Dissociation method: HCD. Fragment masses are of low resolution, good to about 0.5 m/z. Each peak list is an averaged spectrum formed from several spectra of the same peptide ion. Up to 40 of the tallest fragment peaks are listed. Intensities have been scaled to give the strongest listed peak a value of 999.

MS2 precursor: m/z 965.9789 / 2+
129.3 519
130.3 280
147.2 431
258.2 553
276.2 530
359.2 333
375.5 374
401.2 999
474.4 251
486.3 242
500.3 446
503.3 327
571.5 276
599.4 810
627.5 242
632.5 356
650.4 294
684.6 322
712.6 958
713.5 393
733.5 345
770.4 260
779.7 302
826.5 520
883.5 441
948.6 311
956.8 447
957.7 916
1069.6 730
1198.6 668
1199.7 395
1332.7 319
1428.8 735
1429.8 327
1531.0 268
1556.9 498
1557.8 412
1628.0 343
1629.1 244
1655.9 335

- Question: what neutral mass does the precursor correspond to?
  Computed: 1929.943 Da. Method: (m/z − 1.00728) × 2.

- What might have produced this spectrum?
  * REDVVINGWETEQVEK: 0.99

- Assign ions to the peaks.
  129.3  a1 or y1-18
147.2  y1
258.2  a2
276.2  y2
375.5  y3
401.2  b3
486.3  y4-17
500.3  b4
503.3  y4
571.5  a5
599.4  b5
632.5  y5
650.4  b11(2+)
712.6  b6
713.5  b6 13C
733.5  y6
826.5  b7
883.5  b8
956.8  precursor-18(2+)
1069.6  b9
1198.6  b10
1199.7  b10 13C
1332.7  y11
1428.8  b12
1429.8  b12 13C
1531.0  y13
1556.9  b13
1557.8  b13 13C
1655.9  b14

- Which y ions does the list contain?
  y1, y2, y3, y4, y5, y6, y11 and y13.